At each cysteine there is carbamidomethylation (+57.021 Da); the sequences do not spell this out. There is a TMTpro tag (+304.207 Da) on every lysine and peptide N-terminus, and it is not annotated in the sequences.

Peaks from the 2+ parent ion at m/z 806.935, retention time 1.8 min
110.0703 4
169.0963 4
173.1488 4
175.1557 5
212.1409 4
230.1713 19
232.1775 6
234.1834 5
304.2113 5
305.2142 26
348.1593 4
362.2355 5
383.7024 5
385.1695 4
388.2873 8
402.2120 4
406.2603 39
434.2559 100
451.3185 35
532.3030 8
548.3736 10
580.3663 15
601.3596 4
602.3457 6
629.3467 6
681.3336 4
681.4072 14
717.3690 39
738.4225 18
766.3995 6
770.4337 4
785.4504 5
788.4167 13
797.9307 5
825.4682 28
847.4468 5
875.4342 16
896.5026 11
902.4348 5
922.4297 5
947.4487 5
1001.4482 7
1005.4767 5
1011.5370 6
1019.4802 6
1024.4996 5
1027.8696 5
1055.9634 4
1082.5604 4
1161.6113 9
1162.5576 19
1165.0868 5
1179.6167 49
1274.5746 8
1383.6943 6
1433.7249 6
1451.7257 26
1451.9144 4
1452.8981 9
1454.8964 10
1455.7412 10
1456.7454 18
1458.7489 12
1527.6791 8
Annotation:
451.3185 y_1
580.3663 y_2
681.4072 y_3
738.4225 y_4
825.4682 y_5
896.5026 y_6
1011.5370 y_7
1082.5604 y_8
1179.6167 y_9
434.2559 b_1
602.3457 b_3
717.3690 b_4
788.4167 b_5
875.4342 b_6
1162.5576 b_9
1161.6113 y_9-H2O
406.2603 a_1
847.4468 a_6
797.9307 p-H2O(2+)
169.0963 int. PA
305.2142 intact tag
Candidates:
* EPADASGTEK (99%)
Formula: C56[13C]14H115N13[15N]4O25
Calculated monoisotopic mass: 1611.8601 Da
Share of listed intensity explained: 61%
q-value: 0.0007
Source protein: 4-trimethylaminobutyraldehyde dehydrogenase (ALDH9A1, P49189)
Residues: 21-30
Precursor neutral mass: 1611.855 Da
Termini: one end was not made by the enzyme

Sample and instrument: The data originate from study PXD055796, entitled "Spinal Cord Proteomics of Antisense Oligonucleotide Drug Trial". Material from Homo sapiens was analysed. The sample: run type: fraction series; material: spinal cord tissue; extract: high-pH reversed-phase peptide fraction; fraction: 43. The peptides come from proteins digested with trypsin. Which instrument and fragmentation? Orbitrap Astral and HCD.